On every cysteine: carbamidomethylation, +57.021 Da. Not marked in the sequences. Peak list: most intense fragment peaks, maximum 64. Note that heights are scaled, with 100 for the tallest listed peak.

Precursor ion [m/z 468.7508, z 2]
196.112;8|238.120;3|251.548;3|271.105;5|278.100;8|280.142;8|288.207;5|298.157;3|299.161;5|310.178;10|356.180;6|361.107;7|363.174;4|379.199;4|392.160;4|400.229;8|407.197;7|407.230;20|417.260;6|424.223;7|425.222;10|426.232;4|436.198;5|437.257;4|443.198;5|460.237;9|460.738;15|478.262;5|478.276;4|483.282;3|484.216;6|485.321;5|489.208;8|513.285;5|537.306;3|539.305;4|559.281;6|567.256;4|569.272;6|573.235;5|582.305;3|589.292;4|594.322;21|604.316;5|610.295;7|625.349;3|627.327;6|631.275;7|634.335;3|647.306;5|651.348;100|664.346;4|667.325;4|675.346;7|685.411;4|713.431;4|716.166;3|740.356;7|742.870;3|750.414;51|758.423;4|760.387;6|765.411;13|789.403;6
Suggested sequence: WVGGINYK - 99%
Error: +0.6 ppm
Explained intensity: 43%
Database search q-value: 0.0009
Precursor neutral mass: 935.487 Da
Peptide ends: one end was not made by the enzyme
Order not shown by the fragments: Y7-K8
Identified fragments:
y2	310.178
y3-NH3	407.197
y3	424.223
precursor-NH3++	460.237
b5	513.285
y4	537.306
y5	594.322
b6-NH3	610.295
b6	627.327
y6	651.348
y7	750.414

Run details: The material is from Flavobacterium johnsoniae. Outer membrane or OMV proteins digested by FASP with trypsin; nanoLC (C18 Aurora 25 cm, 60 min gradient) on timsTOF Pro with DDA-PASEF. Cleavage enzyme: trypsin. Source instrument: timsTOF Pro.